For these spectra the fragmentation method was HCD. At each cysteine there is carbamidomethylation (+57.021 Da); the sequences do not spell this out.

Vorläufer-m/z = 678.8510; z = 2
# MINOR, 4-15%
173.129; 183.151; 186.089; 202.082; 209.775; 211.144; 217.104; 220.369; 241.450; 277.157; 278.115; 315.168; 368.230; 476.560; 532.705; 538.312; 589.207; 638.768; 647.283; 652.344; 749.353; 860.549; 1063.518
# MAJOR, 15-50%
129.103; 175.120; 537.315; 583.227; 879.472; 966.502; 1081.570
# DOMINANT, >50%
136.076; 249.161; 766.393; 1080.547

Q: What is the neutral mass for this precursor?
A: 1355.687 Da [(m/z − 1.00728) × 2].

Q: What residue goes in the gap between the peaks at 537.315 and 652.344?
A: Difference 115.029, in line with aspartate (D) (residue mass 115.027).

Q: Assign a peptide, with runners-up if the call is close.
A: LYNSLNDSFKR [high]

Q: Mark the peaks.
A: 175.120 y1 | 537.315 y4 | 652.344 y5 | 766.393 y6 | 879.472 y7 | 966.502 y8 | 1080.547 y9 | 277.157 b2 | 749.353 y6-NH3 | 1063.518 y9-NH3 | 249.161 a2 | 202.082 internal NS | 278.115 internal YN | 315.168 internal NSL | 136.076 Y immonium

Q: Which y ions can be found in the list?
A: y1, y4, y5, y6, y7, y8 and y9.